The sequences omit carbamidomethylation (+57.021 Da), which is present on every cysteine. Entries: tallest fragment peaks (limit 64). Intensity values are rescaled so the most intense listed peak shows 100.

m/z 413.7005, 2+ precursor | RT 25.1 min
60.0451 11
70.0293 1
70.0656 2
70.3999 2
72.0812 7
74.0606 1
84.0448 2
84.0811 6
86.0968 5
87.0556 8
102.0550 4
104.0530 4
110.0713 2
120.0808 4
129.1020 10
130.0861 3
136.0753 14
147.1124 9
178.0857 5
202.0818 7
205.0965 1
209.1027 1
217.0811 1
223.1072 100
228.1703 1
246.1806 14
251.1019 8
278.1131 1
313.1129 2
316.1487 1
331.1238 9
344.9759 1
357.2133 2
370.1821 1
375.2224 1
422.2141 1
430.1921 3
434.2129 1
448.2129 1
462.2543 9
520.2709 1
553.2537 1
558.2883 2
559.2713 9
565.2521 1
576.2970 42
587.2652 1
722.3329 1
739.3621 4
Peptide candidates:
1) SYNSEVK: confident
Modified residues: none | Formula: C35H55N9O14 | Monoisotopic mass: 825.3868 Da | Precursor error: -0.5 ppm | Matched intensity: 89% | Cleavages seen: 6 of 6 | Protein match: CD109 antigen (CD109, Q6YHK3) | Location: 1394-1400 | Measured neutral mass: 825.386 Da
Labelled peaks: {"a1": 60.05, "imm. V": 72.08, "imm. E-18": 84.04, "imm. K-17": 84.08, "imm. N": 87.06, "imm. E": 102.06, "y1-18": 129.10, "y1-17": 130.09, "imm. Y": 136.08, "y1": 147.11, "int. NS": 202.08, "int. SE": 217.08, "a2": 223.11, "y2-18": 228.17, "y2": 246.18, "b2": 251.10, "int. YN": 278.11, "int. NSE-18": 313.11, "int. SEV": 316.15, "int. NSE": 331.12, "y3-18": 357.21, "y6(2+)": 370.18, "y3": 375.22, "int. NSEV": 430.19, "y4": 462.25, "y5-18": 558.29, "y5-17": 559.27, "y5": 576.30, "y6-17": 722.33, "y6": 739.36}

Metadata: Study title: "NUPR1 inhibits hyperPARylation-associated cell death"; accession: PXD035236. Species sampled: Homo sapiens. Recorded for this sample: strain: MiaPaCa-2; material: cell lysate immunoprecipitate; genotype: Flag-NUPR1 overexpression; treatment: glucose starvation; time: 24 h; extract: anti-Flag immunoprecipitation. Proteolysis was carried out with trypsin. Instrument: Q Exactive Plus; fragmentation: HCD.